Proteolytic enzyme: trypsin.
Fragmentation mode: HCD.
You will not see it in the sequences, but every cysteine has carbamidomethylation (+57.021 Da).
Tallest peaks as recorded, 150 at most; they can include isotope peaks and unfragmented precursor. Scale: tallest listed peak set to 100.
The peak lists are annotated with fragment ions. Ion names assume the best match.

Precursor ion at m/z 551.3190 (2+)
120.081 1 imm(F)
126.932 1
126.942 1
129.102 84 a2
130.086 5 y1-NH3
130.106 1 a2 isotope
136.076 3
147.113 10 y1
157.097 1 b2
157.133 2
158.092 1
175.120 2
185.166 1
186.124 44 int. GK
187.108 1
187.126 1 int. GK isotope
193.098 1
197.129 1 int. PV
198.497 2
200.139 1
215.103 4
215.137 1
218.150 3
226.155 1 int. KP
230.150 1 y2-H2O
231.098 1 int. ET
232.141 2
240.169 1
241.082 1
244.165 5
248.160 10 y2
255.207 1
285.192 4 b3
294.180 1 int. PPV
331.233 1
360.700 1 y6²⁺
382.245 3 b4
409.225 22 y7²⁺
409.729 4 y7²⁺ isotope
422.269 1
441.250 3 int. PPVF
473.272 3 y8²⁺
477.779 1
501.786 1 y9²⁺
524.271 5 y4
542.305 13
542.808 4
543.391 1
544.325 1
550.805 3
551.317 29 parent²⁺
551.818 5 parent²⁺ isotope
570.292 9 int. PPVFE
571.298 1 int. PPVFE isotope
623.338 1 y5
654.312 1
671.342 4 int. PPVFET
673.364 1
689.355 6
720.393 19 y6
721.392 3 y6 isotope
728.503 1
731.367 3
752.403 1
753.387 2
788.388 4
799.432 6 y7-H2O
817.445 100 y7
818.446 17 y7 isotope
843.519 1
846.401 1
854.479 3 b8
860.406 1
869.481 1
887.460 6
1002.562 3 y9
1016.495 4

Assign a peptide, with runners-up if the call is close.
VGKPPVFETK (0.99)

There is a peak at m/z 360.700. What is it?
m/z 360.700 is assigned as y6²⁺, that is, the last 6 residues (PVFETK), charge 2+.

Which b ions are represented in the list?
b2, b3, b4 and b8.

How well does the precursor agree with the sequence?
m/z (calc) = 551.3188; error = +0.4 ppm.